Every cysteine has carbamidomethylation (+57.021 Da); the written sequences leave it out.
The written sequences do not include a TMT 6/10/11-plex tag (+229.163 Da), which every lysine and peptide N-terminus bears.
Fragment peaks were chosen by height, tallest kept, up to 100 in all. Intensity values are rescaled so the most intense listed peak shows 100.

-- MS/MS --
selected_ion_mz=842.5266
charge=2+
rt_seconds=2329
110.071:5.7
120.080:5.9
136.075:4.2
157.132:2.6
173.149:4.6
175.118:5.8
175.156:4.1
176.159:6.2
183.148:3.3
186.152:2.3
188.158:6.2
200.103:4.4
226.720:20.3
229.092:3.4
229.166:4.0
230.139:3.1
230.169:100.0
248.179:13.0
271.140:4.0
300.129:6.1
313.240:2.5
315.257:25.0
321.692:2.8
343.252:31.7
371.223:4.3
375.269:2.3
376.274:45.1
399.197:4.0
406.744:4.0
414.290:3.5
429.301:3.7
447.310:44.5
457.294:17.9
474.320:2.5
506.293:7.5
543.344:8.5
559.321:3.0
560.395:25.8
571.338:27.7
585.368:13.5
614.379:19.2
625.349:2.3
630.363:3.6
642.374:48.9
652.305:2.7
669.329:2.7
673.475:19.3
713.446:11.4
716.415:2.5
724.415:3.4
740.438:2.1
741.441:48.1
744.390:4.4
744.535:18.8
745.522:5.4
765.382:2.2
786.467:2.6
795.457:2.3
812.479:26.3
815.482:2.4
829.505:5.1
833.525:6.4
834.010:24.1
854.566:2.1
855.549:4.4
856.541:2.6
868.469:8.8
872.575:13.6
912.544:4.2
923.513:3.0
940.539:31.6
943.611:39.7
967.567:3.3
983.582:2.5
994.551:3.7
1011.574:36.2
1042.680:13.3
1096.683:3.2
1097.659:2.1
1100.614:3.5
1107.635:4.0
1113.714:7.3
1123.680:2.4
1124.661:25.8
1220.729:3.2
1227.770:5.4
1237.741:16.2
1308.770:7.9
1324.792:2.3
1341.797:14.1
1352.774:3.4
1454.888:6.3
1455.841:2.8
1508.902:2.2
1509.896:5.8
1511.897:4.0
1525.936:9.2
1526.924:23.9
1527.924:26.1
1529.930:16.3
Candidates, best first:
  INNAVAQALLAK [99%]
Calculated mass: 1683.0449 Da; Explained intensity: 71%; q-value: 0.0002; Stretches of unproven order: none
Peak identities:
376.274 → y1
447.310 → y2
560.395 → y3
673.475 → y4
872.575 → y6
943.611 → y7
1042.680 → y8
1113.714 → y9
614.379 → y10++
1341.797 → y11
343.252 → b1
457.294 → b2
571.338 → b3
642.374 → b4
741.441 → b5
812.479 → b6
940.539 → b7
1011.574 → b8
1124.661 → b9
1237.741 → b10
1308.770 → b11
855.549 → y6-NH3
1096.683 → y9-NH3
625.349 → b4-NH3
724.415 → b5-NH3
795.457 → b6-NH3
923.513 → b7-NH3
994.551 → b8-NH3
1107.635 → b9-NH3
315.257 → a1
429.301 → a2
543.344 → a3
713.446 → a5
912.544 → a7
983.582 → a8
833.525 → precursor-H2O++
834.010 → precursor-NH3++
200.103 → internal-AQ
229.092 → internal-NN
271.140 → internal-AQA
300.129 → internal-NNA
399.197 → internal-NNAV
230.169 → tag ion
856.541 → y6-NH3 M+1

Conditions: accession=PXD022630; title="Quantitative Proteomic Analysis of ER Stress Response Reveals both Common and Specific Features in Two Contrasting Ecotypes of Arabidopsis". Organism(s): Arabidopsis thaliana. The sample: material: whole seedlings. The proteins were cleaved with trypsin. Mass spectrometer Q Exactive, fragmentation HCD.